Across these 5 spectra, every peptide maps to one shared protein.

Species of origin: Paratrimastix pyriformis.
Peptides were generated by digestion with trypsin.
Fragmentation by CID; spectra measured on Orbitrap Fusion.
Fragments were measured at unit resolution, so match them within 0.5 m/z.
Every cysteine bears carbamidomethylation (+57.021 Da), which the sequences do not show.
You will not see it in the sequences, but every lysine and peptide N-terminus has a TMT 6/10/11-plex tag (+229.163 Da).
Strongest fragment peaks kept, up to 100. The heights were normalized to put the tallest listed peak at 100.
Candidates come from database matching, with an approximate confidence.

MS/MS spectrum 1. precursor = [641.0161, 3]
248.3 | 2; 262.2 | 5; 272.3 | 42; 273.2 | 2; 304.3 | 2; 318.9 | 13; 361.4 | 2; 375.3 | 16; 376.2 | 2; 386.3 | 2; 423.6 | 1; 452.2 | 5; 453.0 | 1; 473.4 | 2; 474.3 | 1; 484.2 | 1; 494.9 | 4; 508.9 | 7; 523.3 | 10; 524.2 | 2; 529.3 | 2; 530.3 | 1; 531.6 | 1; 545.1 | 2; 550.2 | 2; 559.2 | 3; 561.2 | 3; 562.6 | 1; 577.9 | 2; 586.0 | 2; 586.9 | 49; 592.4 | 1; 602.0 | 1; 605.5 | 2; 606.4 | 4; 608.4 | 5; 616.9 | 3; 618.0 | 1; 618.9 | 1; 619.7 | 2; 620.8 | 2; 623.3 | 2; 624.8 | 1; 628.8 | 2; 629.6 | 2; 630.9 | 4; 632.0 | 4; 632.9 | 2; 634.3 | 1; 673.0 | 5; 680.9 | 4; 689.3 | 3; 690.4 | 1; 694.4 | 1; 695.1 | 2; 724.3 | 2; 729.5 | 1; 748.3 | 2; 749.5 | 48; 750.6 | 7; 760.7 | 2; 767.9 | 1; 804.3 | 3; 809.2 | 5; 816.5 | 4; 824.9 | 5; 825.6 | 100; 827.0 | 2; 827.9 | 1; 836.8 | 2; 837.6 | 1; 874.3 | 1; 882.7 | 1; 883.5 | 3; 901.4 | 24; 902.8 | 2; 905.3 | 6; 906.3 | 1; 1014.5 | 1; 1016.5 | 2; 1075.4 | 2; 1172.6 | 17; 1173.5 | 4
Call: GVHLLPGITDQSSDPR
Confidence in the match: very strong
Other contenders: nothing close
Labelled peaks: y2 = 272.3 | y5 = 561.2 | y6 = 689.3 | y7 = 804.3 | y8 = 905.3 | y10 = 1075.4 | y11 = 1172.6 | y11++ = 586.9 | b2 = 386.3 | b3 = 523.3 | b3++ = 262.2 | b4++ = 318.9 | b5 = 749.5 | b5++ = 375.3 | b7++ = 452.2 | b8++ = 508.9 | b10++ = 616.9 | b11++ = 680.9 | b12++ = 724.3 | b14++ = 825.6 | b3 iso1 = 524.2 | y6 iso1 = 690.4 | b5 iso1 = 750.6 | y8 iso1 = 906.3 | y11 iso1 = 1173.5

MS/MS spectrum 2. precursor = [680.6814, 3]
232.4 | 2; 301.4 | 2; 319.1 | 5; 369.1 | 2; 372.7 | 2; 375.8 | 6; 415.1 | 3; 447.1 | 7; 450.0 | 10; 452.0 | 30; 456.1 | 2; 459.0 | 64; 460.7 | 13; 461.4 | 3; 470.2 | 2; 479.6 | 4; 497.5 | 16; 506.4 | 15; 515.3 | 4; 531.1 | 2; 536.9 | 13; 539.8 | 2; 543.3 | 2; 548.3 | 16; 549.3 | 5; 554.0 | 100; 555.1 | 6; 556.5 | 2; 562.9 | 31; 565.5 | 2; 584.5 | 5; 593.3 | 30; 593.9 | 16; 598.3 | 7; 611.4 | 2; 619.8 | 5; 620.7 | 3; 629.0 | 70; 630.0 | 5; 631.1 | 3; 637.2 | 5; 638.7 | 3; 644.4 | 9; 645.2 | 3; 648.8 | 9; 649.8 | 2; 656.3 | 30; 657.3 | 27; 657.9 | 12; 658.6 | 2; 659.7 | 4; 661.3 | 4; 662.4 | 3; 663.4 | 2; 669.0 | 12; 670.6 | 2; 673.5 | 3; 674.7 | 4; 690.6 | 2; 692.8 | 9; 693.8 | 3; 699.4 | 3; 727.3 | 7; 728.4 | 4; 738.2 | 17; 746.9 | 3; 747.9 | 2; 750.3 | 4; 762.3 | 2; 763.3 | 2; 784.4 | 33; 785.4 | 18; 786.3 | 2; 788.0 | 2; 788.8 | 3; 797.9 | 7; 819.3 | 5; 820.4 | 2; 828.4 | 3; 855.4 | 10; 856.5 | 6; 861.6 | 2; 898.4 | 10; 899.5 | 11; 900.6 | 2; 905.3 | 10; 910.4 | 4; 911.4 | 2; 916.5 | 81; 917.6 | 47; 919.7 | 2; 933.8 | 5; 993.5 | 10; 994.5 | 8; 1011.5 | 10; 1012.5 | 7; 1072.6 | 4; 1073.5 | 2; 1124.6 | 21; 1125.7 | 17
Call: DYELCTLPGTLTQSGR
Confidence in the match: very strong
Other contenders: nothing close
Labelled peaks: y5 = 548.3 | y6 = 661.3 | y7 = 762.3 | y9 = 916.5 | y9++ = 459.0 | y10++ = 515.3 | b4 = 750.3 | b5 = 910.4 | b6 = 1011.5 | b7 = 1124.6 | b7++ = 562.9 | b14++ = 905.3 | y6-NH3 = 644.4 | y9-NH3 = 899.5 | y9-H2O++ = 450.0 | b6-H2O = 993.5 | b11-H2O++ = 738.2 | y10-H2O++ or b6++ = 506.4 | y5 iso1 = 549.3 | y9-NH3 iso1 = 900.6 | b5 iso1 = 911.4 | y9 iso1 = 917.6 | b6-H2O iso1 = 994.5 | b6 iso1 = 1012.5 | b7 iso1 = 1125.7

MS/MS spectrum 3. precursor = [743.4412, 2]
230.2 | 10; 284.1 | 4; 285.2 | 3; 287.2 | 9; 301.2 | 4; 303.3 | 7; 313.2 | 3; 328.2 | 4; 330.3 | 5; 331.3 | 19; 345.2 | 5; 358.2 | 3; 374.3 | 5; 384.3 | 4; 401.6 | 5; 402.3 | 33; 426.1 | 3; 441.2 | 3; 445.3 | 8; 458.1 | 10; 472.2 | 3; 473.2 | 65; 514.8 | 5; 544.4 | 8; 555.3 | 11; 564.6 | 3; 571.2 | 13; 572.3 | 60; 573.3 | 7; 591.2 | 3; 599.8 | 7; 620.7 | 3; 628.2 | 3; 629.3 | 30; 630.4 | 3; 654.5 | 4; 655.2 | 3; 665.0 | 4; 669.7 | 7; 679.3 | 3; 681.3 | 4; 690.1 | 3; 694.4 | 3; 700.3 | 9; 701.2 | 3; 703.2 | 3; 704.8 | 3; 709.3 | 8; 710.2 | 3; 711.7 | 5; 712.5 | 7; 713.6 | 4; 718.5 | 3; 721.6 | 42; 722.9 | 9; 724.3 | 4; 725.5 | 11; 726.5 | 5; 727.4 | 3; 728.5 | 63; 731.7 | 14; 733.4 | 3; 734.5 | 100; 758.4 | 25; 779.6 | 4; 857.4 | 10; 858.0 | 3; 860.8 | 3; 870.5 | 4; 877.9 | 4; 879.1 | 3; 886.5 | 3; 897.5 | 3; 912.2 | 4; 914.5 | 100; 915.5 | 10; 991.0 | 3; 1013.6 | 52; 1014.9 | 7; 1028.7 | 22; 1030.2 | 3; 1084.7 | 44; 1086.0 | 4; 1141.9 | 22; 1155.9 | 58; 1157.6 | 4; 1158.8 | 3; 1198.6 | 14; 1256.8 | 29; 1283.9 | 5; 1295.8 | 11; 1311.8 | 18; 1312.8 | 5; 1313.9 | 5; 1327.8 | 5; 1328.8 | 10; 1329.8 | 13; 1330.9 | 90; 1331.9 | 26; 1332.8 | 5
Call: TAAVGVWNLGLR
Confidence in the match: very strong
Other contenders: nothing close
Labelled peaks: y3 = 345.2 | y6 = 758.4 | y7 = 857.4 | y8 = 914.5 | y9 = 1013.6 | y10 = 1084.7 | y11 = 1155.9 | b1 = 331.3 | b2 = 402.3 | b3 = 473.2 | b5 = 629.3 | b6 = 728.5 | b8 = 1028.7 | b9 = 1141.9 | b10 = 1198.6 | b11 = 1311.8 | b2-H2O = 384.3 | a1 = 303.3 | a2 = 374.3 | a3 = 445.3 | a4 = 544.4 | y4 or y8++ = 458.1 | y5-NH3 or b4-NH3 = 555.3 | y5 or b4 = 572.3 | precursor-H2O++ = 734.5 | b5 iso1 = 630.4 | y8 iso1 = 915.5 | b11 iso1 = 1312.8

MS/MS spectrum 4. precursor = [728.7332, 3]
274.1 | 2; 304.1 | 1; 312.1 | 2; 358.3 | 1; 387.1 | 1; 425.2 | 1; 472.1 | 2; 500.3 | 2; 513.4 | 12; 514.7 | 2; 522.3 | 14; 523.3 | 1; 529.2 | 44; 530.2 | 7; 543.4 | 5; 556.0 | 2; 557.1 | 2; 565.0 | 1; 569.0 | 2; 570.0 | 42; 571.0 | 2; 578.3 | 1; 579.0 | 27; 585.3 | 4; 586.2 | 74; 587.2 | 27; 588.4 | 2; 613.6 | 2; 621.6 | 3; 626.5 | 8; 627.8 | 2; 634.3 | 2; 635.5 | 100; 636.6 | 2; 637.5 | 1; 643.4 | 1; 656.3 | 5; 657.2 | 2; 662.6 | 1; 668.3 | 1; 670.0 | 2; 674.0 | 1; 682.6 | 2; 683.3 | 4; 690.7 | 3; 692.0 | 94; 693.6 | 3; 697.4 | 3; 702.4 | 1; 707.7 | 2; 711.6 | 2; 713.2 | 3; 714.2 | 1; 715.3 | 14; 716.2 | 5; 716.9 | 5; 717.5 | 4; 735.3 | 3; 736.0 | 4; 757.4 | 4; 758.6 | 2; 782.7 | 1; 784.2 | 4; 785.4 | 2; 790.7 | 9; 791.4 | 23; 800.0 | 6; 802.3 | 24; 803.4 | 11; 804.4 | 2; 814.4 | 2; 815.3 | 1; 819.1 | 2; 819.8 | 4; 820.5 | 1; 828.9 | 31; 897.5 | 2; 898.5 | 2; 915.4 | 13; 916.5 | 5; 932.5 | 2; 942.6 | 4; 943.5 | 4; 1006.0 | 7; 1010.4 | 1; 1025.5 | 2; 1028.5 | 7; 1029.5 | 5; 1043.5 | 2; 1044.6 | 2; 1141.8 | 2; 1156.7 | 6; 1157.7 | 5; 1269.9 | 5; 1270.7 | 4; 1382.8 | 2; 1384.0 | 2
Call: QNLATGQTLILSEGPQER
Confidence in the match: very strong
Other contenders: nothing close
Labelled peaks: y4 = 529.2 | y5 = 586.2 | y6 = 715.3 | y7 = 802.3 | y8 = 915.4 | y9 = 1028.5 | b3 = 585.3 | b4 = 656.3 | b5 = 757.4 | b6 = 814.4 | b7 = 942.6 | b8++ = 522.3 | b9 = 1156.7 | b9++ = 579.0 | b10 = 1269.9 | b10++ = 635.5 | b11 = 1382.8 | b11++ = 692.0 | b13++ = 800.0 | b14++ = 828.9 | b9-H2O++ = 570.0 | b10-H2O++ = 626.5 | y4 iso1 = 530.2 | y5 iso1 = 587.2 | b4 iso1 = 657.2 | y6 iso1 = 716.2 | y7 iso1 = 803.4 | b6 iso1 = 815.3 | y8 iso1 = 916.5 | y9 iso1 = 1029.5 | b9 iso1 = 1157.7 | b10 iso1 = 1270.7

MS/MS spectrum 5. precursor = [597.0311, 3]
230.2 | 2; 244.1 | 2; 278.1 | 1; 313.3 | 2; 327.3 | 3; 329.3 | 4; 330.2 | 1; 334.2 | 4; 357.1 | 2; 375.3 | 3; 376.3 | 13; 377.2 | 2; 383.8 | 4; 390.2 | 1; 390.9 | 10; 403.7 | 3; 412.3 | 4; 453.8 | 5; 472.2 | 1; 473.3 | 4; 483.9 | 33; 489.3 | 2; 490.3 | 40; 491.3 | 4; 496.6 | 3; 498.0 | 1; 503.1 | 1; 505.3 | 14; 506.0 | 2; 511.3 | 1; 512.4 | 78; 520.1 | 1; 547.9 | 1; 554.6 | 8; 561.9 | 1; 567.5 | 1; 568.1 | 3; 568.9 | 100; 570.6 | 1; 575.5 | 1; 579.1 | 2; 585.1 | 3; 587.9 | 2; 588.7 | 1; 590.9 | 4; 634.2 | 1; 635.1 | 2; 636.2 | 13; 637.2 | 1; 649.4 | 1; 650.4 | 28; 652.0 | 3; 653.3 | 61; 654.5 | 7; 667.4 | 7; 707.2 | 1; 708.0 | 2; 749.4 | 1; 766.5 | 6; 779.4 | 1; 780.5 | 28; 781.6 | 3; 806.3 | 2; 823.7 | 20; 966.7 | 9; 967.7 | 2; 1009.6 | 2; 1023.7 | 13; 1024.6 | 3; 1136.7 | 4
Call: VPQLLWGIYNK
Confidence in the match: very strong
Other contenders: nothing close
Labelled peaks: y1 = 376.3 | y2 = 490.3 | y3 = 653.3 | y3++ = 327.3 | y4 = 766.5 | y4++ = 383.8 | y5 = 823.7 | y5++ = 412.3 | y6 = 1009.6 | y6++ = 505.3 | b1 = 329.3 | b4 = 667.4 | b5 = 780.5 | b5++ = 390.9 | b6 = 966.7 | b6++ = 483.9 | b7 = 1023.7 | b7++ = 512.4 | b8 = 1136.7 | b8++ = 568.9 | y2-NH3 = 473.3 | y3-NH3 = 636.2 | b9++ or b4-NH3 = 650.4 | y1 iso1 = 377.2 | y2 iso1 = 491.3 | y3-NH3 iso1 = 637.2 | y3 iso1 = 654.5 | b5 iso1 = 781.6 | b6 iso1 = 967.7 | b7 iso1 = 1024.6

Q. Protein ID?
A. HECT E3 ubiquitin ligase (PAPYR_1323, A0ABQ8UTH5).